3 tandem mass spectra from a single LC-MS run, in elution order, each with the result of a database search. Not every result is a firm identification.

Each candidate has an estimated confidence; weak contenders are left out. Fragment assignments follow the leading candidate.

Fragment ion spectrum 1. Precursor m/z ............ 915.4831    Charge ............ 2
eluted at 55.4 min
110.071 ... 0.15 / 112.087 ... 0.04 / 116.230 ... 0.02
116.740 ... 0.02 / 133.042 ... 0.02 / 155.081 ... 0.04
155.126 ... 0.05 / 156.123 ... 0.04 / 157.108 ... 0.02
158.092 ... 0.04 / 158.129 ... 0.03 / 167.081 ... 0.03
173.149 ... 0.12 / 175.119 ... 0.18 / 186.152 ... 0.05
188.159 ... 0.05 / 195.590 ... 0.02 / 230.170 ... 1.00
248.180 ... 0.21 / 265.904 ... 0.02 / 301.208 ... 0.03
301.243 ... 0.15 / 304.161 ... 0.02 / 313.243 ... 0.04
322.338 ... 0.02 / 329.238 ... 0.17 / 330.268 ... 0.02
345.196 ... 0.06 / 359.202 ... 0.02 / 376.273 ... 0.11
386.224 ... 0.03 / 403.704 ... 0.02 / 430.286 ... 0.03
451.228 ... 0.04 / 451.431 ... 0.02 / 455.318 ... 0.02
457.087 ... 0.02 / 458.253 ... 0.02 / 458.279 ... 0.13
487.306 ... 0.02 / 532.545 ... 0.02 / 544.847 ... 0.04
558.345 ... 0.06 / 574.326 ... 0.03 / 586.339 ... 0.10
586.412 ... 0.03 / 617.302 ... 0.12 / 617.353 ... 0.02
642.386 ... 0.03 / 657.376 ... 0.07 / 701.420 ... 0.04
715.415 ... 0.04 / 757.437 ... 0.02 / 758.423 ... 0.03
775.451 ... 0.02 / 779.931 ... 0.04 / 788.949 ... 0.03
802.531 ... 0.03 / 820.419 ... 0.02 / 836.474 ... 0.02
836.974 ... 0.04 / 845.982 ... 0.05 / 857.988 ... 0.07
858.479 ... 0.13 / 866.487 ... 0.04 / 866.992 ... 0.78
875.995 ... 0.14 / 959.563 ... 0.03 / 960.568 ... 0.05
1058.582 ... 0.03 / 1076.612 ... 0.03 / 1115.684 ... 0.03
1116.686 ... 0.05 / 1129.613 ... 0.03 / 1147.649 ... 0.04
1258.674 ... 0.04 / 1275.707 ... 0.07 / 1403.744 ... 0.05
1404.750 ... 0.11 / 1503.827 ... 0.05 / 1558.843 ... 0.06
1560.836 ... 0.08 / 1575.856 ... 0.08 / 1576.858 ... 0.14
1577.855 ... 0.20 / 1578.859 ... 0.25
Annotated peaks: {"y1 +R": 175.119, "y2 +E": 304.161, "y3 +F": 451.228, "b1 +[+229.1629]-V": 329.238, "b2 +E": 458.279, "b3 +Q": 586.339, "b4 +A": 657.376, "b5 +T": 758.423, "b6 +K[+229.1629]": 1115.684, "b6^2": 558.345, "y1-H2O": 157.108, "y1-NH3": 158.092, "y5-H3PO4": 617.302, "y10-H3PO4": 1403.744, "a1": 301.243, "a2": 430.286, "parent-H3PO4^2": 866.487, "Imm-R-NH3": 112.087, "cleaved tag": 230.170}
Proposed sequence: [+229.1629]-VEQATK[+229.1629]PS[+79.9663]FER (almost certain)
Modified residues: a TMT 6/10/11-plex tag on the N-terminus, a TMT 6/10/11-plex tag on K6 and phosphorylation on S8 | Chemical formula: C72[13C]8H131N18[15N]2O26P | Error: +1.4 ppm | Intensity explained: 35% | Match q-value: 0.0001 | Source protein: RNA binding motif protein, X-linked-like-1 (RBMXL1, Q96E39) | Residues the ladder does not order: P7-S8

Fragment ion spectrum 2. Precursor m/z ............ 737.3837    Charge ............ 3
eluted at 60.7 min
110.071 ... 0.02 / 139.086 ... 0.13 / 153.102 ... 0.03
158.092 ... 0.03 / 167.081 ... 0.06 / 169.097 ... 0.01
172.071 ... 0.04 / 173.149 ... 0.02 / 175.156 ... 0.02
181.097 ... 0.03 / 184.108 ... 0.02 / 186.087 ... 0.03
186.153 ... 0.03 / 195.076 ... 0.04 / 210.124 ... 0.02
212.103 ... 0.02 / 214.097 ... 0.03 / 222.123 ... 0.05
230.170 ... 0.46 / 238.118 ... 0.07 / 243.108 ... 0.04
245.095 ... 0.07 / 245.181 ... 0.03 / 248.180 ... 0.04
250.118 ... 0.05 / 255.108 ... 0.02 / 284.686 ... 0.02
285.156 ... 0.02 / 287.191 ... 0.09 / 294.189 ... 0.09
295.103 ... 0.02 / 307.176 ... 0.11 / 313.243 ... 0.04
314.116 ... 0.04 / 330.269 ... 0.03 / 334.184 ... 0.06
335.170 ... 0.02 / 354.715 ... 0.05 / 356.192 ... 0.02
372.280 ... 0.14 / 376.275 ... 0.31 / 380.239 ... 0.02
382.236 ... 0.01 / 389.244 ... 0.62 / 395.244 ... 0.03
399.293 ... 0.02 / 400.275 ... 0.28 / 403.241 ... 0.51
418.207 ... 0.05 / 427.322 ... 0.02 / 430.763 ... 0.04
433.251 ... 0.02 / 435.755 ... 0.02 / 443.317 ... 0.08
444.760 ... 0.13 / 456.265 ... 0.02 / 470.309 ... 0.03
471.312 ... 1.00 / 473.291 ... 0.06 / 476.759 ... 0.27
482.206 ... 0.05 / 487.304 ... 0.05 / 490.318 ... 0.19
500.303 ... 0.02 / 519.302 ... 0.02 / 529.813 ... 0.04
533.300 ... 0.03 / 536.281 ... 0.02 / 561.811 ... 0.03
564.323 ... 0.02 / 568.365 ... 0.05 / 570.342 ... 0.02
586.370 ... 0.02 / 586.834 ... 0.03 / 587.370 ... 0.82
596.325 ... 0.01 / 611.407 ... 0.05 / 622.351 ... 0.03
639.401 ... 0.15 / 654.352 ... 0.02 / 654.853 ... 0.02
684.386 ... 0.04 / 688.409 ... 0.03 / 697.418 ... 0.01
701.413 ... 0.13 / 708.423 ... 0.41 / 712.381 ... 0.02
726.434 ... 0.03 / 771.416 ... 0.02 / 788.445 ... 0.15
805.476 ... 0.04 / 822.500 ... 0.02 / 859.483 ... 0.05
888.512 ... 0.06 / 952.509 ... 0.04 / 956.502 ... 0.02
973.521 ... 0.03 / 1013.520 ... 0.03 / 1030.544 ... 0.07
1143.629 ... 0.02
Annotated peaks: no assignments
Proposed sequence: unidentified

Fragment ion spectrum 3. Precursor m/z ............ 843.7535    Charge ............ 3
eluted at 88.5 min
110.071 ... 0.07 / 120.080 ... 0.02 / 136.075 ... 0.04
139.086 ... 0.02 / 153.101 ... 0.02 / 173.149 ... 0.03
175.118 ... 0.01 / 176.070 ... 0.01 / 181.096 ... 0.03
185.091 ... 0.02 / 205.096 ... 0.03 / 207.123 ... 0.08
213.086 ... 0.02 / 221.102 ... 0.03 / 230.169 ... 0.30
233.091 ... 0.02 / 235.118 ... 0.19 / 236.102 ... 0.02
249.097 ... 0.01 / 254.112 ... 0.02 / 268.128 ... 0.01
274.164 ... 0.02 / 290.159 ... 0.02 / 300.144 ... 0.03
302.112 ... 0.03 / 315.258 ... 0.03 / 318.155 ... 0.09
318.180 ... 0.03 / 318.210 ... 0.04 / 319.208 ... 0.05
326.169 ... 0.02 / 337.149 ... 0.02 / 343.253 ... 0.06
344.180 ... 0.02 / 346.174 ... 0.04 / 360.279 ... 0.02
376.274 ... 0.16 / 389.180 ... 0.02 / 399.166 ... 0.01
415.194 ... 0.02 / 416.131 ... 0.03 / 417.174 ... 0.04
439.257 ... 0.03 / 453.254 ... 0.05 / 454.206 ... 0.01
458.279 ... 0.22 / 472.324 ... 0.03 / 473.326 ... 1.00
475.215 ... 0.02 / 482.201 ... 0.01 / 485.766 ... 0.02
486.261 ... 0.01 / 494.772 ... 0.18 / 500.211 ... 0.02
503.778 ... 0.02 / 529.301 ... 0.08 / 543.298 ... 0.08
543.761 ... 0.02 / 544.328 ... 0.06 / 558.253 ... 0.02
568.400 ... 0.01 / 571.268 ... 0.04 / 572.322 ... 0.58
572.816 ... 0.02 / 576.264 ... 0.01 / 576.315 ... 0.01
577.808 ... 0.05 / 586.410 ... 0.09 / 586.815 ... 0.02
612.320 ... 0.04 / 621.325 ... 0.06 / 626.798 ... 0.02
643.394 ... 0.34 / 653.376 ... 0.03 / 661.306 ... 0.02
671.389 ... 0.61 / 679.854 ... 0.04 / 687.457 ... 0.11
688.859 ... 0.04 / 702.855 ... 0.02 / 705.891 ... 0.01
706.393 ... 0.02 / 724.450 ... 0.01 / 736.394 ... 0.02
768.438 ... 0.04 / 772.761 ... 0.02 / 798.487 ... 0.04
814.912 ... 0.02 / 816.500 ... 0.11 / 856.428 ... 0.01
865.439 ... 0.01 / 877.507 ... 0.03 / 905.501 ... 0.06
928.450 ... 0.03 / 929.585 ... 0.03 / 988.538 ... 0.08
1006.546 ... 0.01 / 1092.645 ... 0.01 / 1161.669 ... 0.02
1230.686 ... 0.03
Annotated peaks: {"y1 +K[+229.1629]": 376.274, "y2 +P": 473.326, "y3 +L": 586.410, "y4 +T": 687.457, "y5 +E": 816.500, "y6 +I": 929.585, "y7 +Y": 1092.645, "b1 +[+229.1629]-L": 343.253, "b2 +D": 458.279, "b3 +N": 572.322, "b4 +V": 671.389, "b5 +P": 768.438, "b6 +H": 905.501, "b6^2": 453.254, "b7^2 +T[+79.9663]": 543.761, "y3-H2O": 568.400, "y5-H2O": 798.487, "y8-H3PO4": 1161.669, "y8-H2O^2": 621.325, "b4-H2O": 653.376, "b7-H3PO4": 988.538, "b7-H3PO4^2": 494.772, "b8-H3PO4^2": 543.298, "b9-H3PO4^2": 586.815, "b9-H2O^2": 626.798, "a1": 315.258, "a3": 544.328, "a4": 643.394, "a6": 877.507, "internal PS": 185.091, "internal PH-CO": 207.123, "internal PH": 235.118, "internal IET-H2O": 326.169, "internal IET": 344.180, "internal PHT[+79.9663]": 416.131, "Imm-H": 110.071, "Imm-Y": 136.075, "cleaved tag": 230.169}
Proposed sequence: [+229.1629]-LDNVPHT[+79.9663]PSS[+79.9663]YIETLPK[+229.1629] (more likely than not) / [+229.1629]-LDNVPHT[+79.9663]PS[+79.9663]SYIETLPK[+229.1629] (less likely)
Source protein: Nucleosome assembly protein 1-like 4 (NAP1L4, Q99733)

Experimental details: The sample analysed here came from Homo sapiens. Digestion enzyme: trypsin. What were the spectra measured on? Q Exactive.